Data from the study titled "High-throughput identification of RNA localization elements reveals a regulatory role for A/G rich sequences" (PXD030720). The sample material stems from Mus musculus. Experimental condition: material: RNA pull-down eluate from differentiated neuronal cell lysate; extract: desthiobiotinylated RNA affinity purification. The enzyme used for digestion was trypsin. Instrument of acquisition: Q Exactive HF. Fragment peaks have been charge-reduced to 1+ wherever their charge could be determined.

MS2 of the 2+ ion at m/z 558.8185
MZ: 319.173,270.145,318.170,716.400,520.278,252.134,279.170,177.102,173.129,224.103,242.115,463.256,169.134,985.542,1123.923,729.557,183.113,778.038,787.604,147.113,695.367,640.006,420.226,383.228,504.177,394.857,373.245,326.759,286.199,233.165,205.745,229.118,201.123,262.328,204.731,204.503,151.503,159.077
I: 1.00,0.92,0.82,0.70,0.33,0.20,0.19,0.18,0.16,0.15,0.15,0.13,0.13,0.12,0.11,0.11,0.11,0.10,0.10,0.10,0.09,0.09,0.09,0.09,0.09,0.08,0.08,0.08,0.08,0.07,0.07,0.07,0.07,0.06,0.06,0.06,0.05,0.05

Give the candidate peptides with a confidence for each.
LSSLPVGPSFL, probability 0.99

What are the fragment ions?
b3-H2O 270.145, y7 716.400, y5 520.278, y2 279.170, a2 173.129, internal-GPS-H2O 224.103, internal-GPS 242.115, y4 463.256, b10 985.542, b2-H2O 183.113, b4-H2O 383.228, b2 201.123

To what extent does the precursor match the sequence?
Compared with the calculated m/z (558.8186), the error amounts to -0.2 ppm.

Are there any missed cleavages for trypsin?
No, none.